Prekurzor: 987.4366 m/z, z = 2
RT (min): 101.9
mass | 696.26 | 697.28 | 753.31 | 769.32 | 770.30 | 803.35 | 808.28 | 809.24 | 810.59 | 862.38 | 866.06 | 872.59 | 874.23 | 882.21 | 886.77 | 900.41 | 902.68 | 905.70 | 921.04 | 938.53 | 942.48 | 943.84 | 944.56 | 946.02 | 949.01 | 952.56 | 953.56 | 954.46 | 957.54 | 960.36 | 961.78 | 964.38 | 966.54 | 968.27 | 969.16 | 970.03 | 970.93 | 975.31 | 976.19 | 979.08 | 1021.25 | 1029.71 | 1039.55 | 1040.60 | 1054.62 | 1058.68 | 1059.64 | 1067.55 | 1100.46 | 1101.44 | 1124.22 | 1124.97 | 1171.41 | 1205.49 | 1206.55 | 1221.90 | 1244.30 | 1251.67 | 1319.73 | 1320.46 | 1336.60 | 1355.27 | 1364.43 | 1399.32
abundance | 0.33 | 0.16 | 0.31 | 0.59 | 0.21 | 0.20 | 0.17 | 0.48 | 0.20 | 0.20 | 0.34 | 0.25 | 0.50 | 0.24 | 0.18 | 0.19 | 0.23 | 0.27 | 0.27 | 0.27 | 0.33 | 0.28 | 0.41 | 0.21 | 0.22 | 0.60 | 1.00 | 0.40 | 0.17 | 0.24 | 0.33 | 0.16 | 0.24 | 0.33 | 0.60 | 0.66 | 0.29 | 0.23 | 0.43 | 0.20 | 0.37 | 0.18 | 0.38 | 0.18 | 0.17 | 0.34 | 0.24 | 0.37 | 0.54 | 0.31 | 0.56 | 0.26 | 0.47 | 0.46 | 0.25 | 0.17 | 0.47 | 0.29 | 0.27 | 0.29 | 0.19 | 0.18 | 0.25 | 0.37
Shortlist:
- ADC(+57.02)LDDLAFAIMQEM(+15.99)SK: 80%
- ADC(+57.02)LDDLAFAIM(+15.99)QEMSK: 10%
Positional isomers that this scan does not fully resolve.
Annotation for the first candidate: 769.32: y6; 770.30: y6 13C; 803.35: b7; 874.23: b8; 882.21: y7; 953.56: y8; 954.46: y8 13C; 1021.25: b9; 1100.46: y9; 1101.44: y9 13C; 1171.41: y10; 1205.49: b11; 1206.55: b11 13C; 1336.60: b12; 1399.32: y12

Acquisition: Digestion was done with trypsin. Fragmentation method: CID. Fragment tolerance: 0.5 m/z.